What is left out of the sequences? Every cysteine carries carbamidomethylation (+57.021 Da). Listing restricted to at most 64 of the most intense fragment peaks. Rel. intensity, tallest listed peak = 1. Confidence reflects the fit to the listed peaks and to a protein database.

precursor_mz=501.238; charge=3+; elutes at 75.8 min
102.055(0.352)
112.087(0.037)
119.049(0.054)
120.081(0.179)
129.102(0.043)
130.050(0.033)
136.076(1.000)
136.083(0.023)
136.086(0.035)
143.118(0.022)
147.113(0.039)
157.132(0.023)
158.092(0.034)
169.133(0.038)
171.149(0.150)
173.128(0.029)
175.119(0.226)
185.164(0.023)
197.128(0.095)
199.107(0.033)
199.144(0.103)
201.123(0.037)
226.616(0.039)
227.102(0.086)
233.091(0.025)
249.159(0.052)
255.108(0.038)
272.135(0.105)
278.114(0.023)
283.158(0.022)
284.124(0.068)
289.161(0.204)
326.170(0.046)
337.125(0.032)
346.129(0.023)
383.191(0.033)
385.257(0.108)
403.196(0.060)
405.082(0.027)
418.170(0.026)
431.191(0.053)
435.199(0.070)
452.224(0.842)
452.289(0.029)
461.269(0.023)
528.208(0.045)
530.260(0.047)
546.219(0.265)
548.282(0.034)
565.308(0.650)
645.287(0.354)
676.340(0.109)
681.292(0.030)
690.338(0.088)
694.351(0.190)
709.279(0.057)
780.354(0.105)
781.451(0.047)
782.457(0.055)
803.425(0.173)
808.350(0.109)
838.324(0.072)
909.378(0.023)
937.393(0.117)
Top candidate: VPEGFDYELYNR
Estimated confidence: 99%
Modified residues: none | Chemical formula: C69H96N16O22 | Bond coverage: 10 of 11 | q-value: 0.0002 | Measured neutral mass: 1500.692 Da | Order not fixed by the main ion series: V1-P2
Interpreted peaks:
| m/z | ion |
|---|---|
| 175.119 | y1 |
| 289.161 | y2 |
| 452.224 | y3 |
| 226.616 | y3++ |
| 565.308 | y4 |
| 283.158 | y4++ |
| 694.351 | y5 |
| 197.128 | b2 |
| 326.170 | b3 |
| 383.191 | b4 |
| 530.260 | b5 |
| 645.287 | b6 |
| 808.350 | b7 |
| 937.393 | b8 |
| 158.092 | y1-NH3 |
| 272.135 | y2-NH3 |
| 435.199 | y3-NH3 |
| 548.282 | y4-NH3 |
| 676.340 | y5-H2O |
| 169.133 | a2 |
| 780.354 | a7 |
| 199.107 | int PE-CO |
| 227.102 | int PE |
| 278.114 | int YN |
| 284.124 | int PEG |
| 431.191 | int PEGF |
| 546.219 | int PEGFD |
| 709.279 | int PEGFDY |
| 102.055 | Imm-E |
| 112.087 | Imm-R-NH3 |
| 120.081 | Imm-F |
| 136.076 | Imm-Y |

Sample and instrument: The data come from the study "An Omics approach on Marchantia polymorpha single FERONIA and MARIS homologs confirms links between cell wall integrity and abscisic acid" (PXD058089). Taxon: Marchantia polymorpha. The sample: run type: fraction series; material: thallus with rhizoids; pooled conditions: Tak-1, Tak-2, Mpfer-1, Mpmri-1; extract: strong cation exchange fractionation; fraction: SCX fraction 6. Digestion enzyme: trypsin. Instrument: Q Exactive Plus (fragmentation by HCD).